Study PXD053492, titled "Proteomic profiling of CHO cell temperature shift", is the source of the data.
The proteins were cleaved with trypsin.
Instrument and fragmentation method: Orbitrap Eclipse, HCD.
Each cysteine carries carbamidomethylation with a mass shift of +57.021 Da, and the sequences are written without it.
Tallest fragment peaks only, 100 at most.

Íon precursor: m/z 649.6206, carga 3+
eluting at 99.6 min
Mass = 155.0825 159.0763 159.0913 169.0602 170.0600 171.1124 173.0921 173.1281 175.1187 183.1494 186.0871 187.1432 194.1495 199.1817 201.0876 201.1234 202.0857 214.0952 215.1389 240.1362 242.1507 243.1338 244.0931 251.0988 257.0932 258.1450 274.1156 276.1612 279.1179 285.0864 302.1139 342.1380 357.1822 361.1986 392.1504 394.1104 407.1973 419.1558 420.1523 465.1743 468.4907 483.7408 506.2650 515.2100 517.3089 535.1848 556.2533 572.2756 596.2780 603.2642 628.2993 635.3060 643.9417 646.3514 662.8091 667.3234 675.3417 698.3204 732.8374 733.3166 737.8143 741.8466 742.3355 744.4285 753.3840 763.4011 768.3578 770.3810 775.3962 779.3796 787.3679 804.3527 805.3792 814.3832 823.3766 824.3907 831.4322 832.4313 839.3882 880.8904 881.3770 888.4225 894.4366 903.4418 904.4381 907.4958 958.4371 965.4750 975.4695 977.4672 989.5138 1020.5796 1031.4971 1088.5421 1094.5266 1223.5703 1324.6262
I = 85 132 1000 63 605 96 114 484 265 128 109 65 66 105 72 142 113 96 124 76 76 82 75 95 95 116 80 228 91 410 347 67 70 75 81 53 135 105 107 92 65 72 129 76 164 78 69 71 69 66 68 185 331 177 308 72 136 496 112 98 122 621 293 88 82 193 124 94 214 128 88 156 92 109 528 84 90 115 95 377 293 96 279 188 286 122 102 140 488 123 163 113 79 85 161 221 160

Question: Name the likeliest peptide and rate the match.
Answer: WDYSATEEAMKEVMEK, confident

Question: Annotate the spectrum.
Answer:
  407.1973 y3
  506.2650 y4
  635.3060 y5
  763.4011 y6
  894.4366 y7
  965.4750 y8
  1094.5266 y9
  1223.5703 y10
  1324.6262 y11
  662.8091 y11 2+
  698.3204 y12 2+
  741.8466 y13 2+
  823.3766 y14 2+
  880.8904 y15 2+
  302.1139 b2
  465.1743 b3
  258.1450 y2-H2O
  732.8374 y13-H2O 2+
  814.3832 y14-H2O 2+
  274.1156 a2
  643.9417 p-NH3 3+
  159.0913 Imm-W

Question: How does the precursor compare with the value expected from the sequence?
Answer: Theoretical m/z 649.6219; mass error -1.9 ppm.

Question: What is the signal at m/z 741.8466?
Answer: Ion y13 2+ is the peak at m/z 741.8466: the last 13 residues (SATEEAMKEVMEK), charge 2+.

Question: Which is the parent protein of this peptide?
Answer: Lariat debranching enzyme (Dbr1, A0A9J7JNW7), residues 315 to 330 (not unique: other genes encoding it, 2).